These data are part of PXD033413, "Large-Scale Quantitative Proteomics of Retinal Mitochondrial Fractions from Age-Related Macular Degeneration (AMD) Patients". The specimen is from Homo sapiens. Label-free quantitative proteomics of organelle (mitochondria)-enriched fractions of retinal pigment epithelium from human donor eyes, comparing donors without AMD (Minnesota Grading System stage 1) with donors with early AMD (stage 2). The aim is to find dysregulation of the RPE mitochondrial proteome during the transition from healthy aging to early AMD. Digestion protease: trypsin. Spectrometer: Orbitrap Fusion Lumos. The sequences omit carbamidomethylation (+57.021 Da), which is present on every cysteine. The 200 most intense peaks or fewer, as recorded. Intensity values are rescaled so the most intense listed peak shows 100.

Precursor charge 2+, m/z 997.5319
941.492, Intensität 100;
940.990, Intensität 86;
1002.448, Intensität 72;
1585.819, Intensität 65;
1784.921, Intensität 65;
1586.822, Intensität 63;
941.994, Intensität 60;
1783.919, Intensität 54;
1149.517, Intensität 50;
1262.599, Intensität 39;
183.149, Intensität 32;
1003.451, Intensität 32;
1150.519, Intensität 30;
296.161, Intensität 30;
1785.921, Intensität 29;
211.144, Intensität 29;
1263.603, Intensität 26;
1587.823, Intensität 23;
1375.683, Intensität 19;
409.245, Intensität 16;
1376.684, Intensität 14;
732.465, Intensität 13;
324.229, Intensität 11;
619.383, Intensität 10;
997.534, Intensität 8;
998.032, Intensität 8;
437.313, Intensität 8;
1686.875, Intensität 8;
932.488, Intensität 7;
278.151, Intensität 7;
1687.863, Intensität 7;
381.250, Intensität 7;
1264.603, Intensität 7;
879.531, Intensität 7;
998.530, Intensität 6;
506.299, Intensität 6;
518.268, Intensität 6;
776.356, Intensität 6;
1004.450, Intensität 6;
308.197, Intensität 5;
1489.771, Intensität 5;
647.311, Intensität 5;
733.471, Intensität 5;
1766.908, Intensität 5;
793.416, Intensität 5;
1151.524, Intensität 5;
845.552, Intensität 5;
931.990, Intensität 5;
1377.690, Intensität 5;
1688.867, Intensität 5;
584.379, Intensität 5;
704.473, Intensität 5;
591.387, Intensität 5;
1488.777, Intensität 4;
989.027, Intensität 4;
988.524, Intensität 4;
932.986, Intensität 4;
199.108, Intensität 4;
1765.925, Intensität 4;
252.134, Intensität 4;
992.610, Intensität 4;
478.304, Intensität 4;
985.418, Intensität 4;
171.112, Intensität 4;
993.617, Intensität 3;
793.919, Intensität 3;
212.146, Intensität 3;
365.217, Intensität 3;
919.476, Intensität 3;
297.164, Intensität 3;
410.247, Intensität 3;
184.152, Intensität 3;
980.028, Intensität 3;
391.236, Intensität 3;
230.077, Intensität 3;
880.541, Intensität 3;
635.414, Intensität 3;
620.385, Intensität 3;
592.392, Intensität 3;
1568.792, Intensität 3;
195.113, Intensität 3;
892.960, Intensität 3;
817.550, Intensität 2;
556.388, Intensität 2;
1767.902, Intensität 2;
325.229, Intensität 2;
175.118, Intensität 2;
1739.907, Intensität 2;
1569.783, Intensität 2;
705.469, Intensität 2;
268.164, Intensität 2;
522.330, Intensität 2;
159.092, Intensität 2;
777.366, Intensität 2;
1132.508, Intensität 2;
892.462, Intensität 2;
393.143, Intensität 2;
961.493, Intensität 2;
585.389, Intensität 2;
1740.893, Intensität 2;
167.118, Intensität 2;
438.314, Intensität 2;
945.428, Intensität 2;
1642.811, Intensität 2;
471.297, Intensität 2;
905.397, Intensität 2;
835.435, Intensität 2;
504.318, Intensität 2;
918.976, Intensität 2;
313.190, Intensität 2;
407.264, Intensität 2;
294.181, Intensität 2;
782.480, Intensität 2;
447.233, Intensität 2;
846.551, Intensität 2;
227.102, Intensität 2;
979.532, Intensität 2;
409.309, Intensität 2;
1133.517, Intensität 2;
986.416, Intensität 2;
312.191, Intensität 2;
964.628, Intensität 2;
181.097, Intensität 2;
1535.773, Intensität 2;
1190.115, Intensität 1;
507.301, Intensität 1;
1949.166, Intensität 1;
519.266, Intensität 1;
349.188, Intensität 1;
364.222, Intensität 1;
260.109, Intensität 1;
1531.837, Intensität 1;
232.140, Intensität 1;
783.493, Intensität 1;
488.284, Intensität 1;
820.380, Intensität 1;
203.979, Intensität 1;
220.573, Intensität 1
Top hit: LPPTPLLLFPEEEATNGR
Confidence: 0.99
Calculated monoisotopic mass: 1993.0520 Da | From protein: Lipid droplet-regulating VLDL assembly factor AUP1 (AUP1, Q9Y679)
Ion assignments: {"167.118": "internal PP-CO", "171.112": "internal PT-CO", "175.118": "y1", "181.097": "internal PT-H2O", "183.149": "a2", "184.152": "a2 isotope", "195.113": "internal PP", "199.108": "internal PT", "211.144": "b2", "212.146": "b2 isotope", "227.102": "internal PE", "232.140": "y2", "278.151": "internal PPT-H2O", "294.181": "internal TPL-H2O", "296.161": "internal PPT", "297.164": "internal PPT isotope", "308.197": "b3", "312.191": "internal TPL", "324.229": "internal PLL", "325.229": "internal PLL isotope", "381.250": "a4", "391.236": "b4-H2O", "409.245": "b4", "410.247": "b4 isotope", "437.313": "internal PLLL", "438.314": "internal PLLL isotope", "447.233": "y4", "471.297": "internal LLFP", "478.304": "a5", "488.284": "b5-H2O", "506.299": "b5", "507.301": "b5 isotope", "518.268": "y5", "519.266": "y5 isotope", "522.330": "internal PTPLL", "584.379": "internal PLLLF", "591.387": "a6", "592.392": "a6 isotope", "619.383": "b6", "620.385": "b6 isotope", "635.414": "internal PTPLLL", "647.311": "y6", "704.473": "a7", "732.465": "b7", "733.471": "b7 isotope", "776.356": "y7", "777.366": "y7 isotope", "793.416": "y14^2+", "793.919": "y14^2+ isotope", "817.550": "a8", "845.552": "b8", "846.551": "b8 isotope", "892.462": "y16^2+", "892.960": "y16^2+ isotope", "905.397": "y8", "931.990": "y17-H2O^2+", "932.488": "y17-NH3^2+", "932.986": "y17-NH3^2+ isotope", "940.990": "y17^2+", "941.492": "y17^2+ isotope", "941.994": "y17^2+ 2nd isotope", "964.628": "a9", "985.418": "y9-NH3", "986.416": "y9-NH3 isotope", "988.524": "p-H2O^2+", "989.027": "p-H2O^2+ isotope", "992.610": "b9", "993.617": "b9 isotope", "997.534": "p^2+", "998.032": "p^2+ isotope", "998.530": "p^2+ 2nd isotope", "1002.448": "y9", "1003.451": "y9 isotope", "1004.450": "y9 2nd isotope", "1149.517": "y10", "1150.519": "y10 isotope", "1151.524": "y10 2nd isotope", "1262.599": "y11", "1263.603": "y11 isotope", "1264.603": "y11 2nd isotope", "1375.683": "y12", "1376.684": "y12 isotope", "1377.690": "y12 2nd isotope", "1488.777": "y13", "1489.771": "y13 isotope", "1568.792": "y14-NH3", "1569.783": "y14-NH3 isotope", "1585.819": "y14", "1586.822": "y14 isotope", "1587.823": "y14 2nd isotope", "1686.875": "y15", "1765.925": "y16-H2O", "1766.908": "y16-NH3", "1767.902": "y16-NH3 isotope", "1783.919": "y16", "1784.921": "y16 isotope", "1785.921": "y16 2nd isotope"}